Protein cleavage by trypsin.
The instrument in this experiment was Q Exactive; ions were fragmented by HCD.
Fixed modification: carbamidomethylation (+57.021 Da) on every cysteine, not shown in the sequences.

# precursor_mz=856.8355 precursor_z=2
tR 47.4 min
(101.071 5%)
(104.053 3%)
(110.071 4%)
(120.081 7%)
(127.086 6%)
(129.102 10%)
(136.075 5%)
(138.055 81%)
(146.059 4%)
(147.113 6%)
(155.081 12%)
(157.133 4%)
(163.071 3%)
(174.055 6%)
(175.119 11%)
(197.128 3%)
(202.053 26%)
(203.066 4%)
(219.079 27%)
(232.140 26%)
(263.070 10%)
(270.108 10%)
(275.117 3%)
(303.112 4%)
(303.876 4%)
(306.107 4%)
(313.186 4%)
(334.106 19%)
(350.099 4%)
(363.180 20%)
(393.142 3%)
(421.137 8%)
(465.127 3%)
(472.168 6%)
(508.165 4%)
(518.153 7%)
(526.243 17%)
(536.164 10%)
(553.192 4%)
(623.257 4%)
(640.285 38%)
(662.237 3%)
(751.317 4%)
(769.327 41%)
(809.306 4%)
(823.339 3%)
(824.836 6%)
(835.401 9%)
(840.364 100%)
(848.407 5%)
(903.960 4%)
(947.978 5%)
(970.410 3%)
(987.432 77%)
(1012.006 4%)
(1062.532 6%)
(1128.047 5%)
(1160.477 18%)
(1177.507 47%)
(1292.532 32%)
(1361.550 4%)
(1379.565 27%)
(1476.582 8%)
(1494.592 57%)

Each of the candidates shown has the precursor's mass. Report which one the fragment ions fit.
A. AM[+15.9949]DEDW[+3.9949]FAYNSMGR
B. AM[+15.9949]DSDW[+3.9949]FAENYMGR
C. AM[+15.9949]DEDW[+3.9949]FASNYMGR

Answer: B, AM[+15.9949]DSDW[+3.9949]FAENYMGR.

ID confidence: 90%
Fragment annotation: 175.119 y1, 232.140 y2, 363.180 y3, 526.243 y4, 640.285 y5, 769.327 y6, 840.364 y7, 987.432 y8, 1177.507 y9, 1292.532 y10, 1379.565 y11, 1494.592 y12, 219.079 b2, 334.106 b3, 421.137 b4, 536.164 b5, 623.257 y5-17, 751.317 y6-18, 823.339 y7-17, 970.410 y8-17, 1160.477 y9-17, 1361.550 y11-18, 1476.582 y12-18, 155.081 b2-64, 270.108 b3-64, 472.168 b5-64, 518.153 b5-18, 662.237 b6-64, 809.306 b7-64, 306.107 a3, 393.142 a4, 824.836 prec-64^2, 203.066 int. DS, 263.070 int. M[+15.9949]D, 350.099 int. M[+15.9949]DS, 465.127 int. M[+15.9949]DSD, 508.165 int. DSDW[+3.9949], 104.053 M immonium, 120.081 F immonium, 136.075 Y immonium